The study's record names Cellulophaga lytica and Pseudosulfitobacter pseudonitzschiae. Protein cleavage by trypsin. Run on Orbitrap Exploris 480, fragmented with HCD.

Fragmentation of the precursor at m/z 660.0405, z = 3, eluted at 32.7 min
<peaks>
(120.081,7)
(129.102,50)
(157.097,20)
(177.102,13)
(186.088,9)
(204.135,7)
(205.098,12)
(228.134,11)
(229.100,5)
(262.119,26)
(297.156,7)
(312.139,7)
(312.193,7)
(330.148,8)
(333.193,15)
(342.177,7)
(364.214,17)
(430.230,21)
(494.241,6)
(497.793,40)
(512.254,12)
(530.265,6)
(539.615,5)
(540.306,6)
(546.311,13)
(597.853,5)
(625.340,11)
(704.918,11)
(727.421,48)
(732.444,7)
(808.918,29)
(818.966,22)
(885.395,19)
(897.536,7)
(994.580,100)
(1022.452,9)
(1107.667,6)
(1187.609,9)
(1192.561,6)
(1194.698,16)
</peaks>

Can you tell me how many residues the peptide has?
Length: 19 residues.

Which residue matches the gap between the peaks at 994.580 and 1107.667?
The residue matching the gap of 113.087 is leucine or isoleucine (L/I), residue mass 113.084.

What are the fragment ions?
- a2, 129.102
- b2, 157.097
- int. AN, 186.088
- b3, 228.134
- int. PM, 229.100
- int. PMT-H2O, 312.139
- int. PMT, 330.148
- b4, 342.177
- y6++, 364.214
- y9++, 497.793
- int. PMTIS, 530.265
- y11++, 597.853
- y13++, 704.918
- y6, 727.421
- y15++, 818.966
- y8, 897.536
- y9, 994.580
- y10, 1107.667
- y11, 1194.698

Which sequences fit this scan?
GVANPMTISIPGIPNNKVR (90%)
Looks chimeric with: GFGVPTLIAVHPENDPEGK (3+, m/z 659.68): y2 204.135, b2 205.098, b3 262.119, y4 430.230, y8 885.395, y9 1022.452, y11 1192.561